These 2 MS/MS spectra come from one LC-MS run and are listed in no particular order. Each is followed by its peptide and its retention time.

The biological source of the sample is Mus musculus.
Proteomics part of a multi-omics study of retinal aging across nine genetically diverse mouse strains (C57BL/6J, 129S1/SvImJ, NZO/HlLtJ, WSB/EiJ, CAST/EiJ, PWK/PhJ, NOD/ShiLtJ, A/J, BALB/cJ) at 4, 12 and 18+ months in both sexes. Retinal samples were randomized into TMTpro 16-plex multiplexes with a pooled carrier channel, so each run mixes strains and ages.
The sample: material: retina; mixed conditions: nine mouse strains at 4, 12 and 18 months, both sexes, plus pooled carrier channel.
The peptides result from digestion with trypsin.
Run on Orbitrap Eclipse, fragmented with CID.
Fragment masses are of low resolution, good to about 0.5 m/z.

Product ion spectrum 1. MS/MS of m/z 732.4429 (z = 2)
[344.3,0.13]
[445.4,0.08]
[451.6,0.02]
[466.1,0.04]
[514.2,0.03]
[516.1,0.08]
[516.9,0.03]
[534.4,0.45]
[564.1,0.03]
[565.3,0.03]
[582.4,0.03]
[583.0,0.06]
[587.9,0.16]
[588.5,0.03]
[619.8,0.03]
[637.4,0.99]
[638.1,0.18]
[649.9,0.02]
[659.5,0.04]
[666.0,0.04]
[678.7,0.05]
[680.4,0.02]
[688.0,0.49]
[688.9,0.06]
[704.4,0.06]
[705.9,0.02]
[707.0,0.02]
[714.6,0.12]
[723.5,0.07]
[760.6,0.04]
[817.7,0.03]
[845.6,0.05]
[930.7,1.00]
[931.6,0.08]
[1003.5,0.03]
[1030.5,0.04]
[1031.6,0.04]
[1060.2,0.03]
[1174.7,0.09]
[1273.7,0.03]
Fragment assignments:
534.4 → y5
704.4 → y7
659.5 → b4
760.6 → b5
817.7 → b6
930.7 → b7
1174.7 → b9
1273.7 → b10
723.5 → precursor-H2O++
931.6 → b7 M+1
Matches:
  (tmtpro)-VAALTGLPFVTA (0.99)
Retention time: 141.4 min

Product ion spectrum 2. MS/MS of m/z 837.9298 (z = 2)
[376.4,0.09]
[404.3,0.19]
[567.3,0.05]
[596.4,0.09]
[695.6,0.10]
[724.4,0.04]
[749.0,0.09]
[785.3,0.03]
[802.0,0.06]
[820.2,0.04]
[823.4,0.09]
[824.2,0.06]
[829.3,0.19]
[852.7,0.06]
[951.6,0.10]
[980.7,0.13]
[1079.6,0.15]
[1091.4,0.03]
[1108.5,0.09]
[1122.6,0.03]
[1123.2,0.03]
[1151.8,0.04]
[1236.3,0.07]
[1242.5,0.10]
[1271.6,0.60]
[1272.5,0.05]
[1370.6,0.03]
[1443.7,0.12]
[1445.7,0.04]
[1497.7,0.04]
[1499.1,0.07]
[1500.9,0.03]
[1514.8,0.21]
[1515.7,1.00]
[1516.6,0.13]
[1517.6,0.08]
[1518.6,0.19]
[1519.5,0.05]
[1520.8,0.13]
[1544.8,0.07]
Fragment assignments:
596.4 → y6
724.4 → y7
852.7 → y8
980.7 → y9
1108.5 → y10
1271.6 → y11
404.3 → b1
567.3 → b2
695.6 → b3
823.4 → b4
951.6 → b5
1079.6 → b6
1242.5 → b7
1443.7 → b10
1500.9 → b11
1091.4 → y10-NH3
376.4 → a1 or y4
829.3 → precursor-H2O++
1272.5 → y11 M+1
Matches:
  (tmtpro)-VYQQQQYGSGGR (0.99)
Retention time: 39.2 min